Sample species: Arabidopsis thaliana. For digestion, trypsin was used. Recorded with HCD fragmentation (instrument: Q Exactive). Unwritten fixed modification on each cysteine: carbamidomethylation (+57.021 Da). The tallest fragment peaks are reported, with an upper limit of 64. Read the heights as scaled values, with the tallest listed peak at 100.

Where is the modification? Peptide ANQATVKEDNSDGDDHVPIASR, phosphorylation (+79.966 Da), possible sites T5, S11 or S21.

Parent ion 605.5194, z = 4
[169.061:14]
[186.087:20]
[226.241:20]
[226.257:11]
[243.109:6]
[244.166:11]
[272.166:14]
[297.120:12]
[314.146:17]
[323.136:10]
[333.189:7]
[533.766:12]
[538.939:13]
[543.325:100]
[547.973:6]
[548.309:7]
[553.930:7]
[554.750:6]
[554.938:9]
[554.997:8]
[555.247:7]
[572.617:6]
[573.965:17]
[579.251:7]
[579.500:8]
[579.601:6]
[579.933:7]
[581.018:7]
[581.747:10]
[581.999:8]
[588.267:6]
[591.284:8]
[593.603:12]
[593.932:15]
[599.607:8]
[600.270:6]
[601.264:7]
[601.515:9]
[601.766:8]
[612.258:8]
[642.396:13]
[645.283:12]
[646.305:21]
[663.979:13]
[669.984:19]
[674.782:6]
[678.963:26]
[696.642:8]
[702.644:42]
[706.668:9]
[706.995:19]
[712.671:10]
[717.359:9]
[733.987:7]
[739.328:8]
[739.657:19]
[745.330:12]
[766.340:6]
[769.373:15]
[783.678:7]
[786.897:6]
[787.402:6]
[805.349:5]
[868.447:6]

S11 carries the modification: ANQATVKEDNS[+79.9663]DGDDHVPIASR. The signal assigned to y16+++ at 612.258, y17+++ at 645.283 and y12++ at 674.782 is compatible with S11 and not with T5. The observation of y5++ at 272.166, y5 at 543.325 and y6 at 642.396 is consistent with S11 and inconsistent with S21.

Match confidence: 85%
Could also be: ANQAT[+79.9663]VKEDNSDGDDHVPIASR 10%
Peak assignments (best match):
b2-NH3	169.061
b2	186.087
internal-NQ	243.109
y5++	272.166
b3-NH3	297.120
b3	314.146
y3	333.189
y10++	533.766
y5	543.325
y11++	591.284
precursor-NH3++++	601.264
precursor-NH3++++ 13C	601.515
precursor-NH3++++ 13C2	601.766
y16+++	612.258
y6	642.396
y17+++	645.283
y12++	674.782
y18+++	678.963
y19+++	702.644
y20+++	745.330